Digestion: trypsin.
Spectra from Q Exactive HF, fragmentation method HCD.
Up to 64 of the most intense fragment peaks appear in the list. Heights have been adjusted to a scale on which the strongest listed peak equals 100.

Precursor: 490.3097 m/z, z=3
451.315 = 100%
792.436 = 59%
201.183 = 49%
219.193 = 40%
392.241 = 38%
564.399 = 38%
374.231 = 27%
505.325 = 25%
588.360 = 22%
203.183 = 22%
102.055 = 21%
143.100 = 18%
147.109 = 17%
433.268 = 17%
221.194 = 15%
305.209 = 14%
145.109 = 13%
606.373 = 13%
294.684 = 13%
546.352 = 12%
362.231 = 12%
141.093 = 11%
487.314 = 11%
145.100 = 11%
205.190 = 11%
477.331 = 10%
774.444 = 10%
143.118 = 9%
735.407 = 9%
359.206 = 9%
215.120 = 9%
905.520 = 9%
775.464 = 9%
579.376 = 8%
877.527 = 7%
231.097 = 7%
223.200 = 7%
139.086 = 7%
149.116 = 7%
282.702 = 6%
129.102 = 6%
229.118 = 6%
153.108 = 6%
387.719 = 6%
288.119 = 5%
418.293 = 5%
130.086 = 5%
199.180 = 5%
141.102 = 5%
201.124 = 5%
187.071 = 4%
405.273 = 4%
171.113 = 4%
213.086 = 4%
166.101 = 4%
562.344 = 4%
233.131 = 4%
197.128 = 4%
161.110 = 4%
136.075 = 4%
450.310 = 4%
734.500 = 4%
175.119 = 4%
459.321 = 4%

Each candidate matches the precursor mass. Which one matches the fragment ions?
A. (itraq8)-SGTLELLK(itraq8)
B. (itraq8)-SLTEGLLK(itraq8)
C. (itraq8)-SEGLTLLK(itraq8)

Candidate B.

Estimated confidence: 0.99
Fragment assignments: {"451.32": "y1", "792.44": "b5", "392.24": "b1", "564.40": "y2", "505.33": "b2", "588.36": "b3-H2O", "102.06": "imm. E", "305.21": "tag ion", "606.37": "b3", "487.31": "b2-H2O", "477.33": "a2", "143.12": "int. GL-CO", "735.41": "b4", "905.52": "b6", "877.53": "a6", "231.10": "int. TE", "282.70": "y2++", "288.12": "int. TEG", "187.07": "int. EG", "171.11": "int. GL", "213.09": "int. TE-H2O", "734.50": "y4"}